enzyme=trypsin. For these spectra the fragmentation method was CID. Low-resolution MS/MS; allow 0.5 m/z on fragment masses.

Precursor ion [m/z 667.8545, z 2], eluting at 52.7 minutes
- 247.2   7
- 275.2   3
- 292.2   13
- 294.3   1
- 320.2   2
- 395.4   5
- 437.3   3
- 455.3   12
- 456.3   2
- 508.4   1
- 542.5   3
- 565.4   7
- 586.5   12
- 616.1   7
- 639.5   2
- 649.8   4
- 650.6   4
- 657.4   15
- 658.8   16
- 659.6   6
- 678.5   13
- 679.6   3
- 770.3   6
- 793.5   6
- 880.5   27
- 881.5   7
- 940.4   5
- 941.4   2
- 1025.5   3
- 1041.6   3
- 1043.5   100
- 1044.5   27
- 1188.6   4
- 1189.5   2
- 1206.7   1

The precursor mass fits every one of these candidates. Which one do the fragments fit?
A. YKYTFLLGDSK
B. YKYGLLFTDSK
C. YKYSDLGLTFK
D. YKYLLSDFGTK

Answer: C (YKYSDLGLTFK). Matched b and y ions: 6 for A, 6 for B, 17 for C and 6 for D.

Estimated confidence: very high
Ion assignments:
1043.5 y9
1044.5 y9 13C
880.5 y8
658.8 p-H2O++
657.4 b5
292.2 b2
678.5 y6
455.3 b3
586.5 y10++
565.4 y5
881.5 y8 13C
793.5 y7
770.3 b6
940.4 b8
395.4 y3
1188.6 b10
437.3 b3-H2O
275.2 b2-NH3
1041.6 b9
679.6 y6 13C
542.5 b4
1025.5 y9-H2O
1189.5 b10 13C
941.4 b8 13C
456.3 b3 13C
508.4 y4